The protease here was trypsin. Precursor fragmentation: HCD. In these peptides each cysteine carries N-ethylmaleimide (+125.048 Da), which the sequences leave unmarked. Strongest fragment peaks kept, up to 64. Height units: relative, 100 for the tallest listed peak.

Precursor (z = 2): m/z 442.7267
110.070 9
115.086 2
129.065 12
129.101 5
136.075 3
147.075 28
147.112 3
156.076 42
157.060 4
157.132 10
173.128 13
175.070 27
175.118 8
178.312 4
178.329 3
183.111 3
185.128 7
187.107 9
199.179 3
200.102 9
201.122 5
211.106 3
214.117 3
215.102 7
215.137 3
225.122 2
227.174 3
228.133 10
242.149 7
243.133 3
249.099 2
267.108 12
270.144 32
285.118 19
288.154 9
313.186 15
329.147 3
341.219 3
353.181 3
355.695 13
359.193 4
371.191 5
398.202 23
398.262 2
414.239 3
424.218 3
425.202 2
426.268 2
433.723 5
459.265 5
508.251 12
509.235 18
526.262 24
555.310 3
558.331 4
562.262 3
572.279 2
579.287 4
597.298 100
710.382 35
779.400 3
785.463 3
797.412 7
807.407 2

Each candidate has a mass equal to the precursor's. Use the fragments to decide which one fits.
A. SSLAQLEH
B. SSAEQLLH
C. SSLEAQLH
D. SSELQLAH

A, peptide SSLAQLEH. Matched b and y ions by option: 11 for A, 5 for B, 7 for C and 5 for D.

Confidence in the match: firm
Ions assigned:
y1	156.08
y2	285.12
y3	398.20
y4	526.26
y5	597.30
y6	710.38
y6++	355.70
y7	797.41
b2	175.07
b3	288.15
b4	359.19
y2-H2O	267.11
y4-H2O	508.25
y4-NH3	509.24
y5-H2O	579.29
y7-H2O	779.40
b2-H2O	157.06
b3-H2O	270.14
a2	147.08
precursor-H2O++	433.72
internal LA-CO	157.13
internal SL-CO	173.13
internal SL-H2O	183.11
internal LA	185.13
internal AQ	200.10
internal SL	201.12
internal LE-CO	215.14
internal LE-H2O	225.12
internal QL	242.15
internal LE	243.13
internal LAQ	313.19
internal QLE-H2O	353.18
internal QLE	371.19
internal LAQL	426.27
immonium H	110.07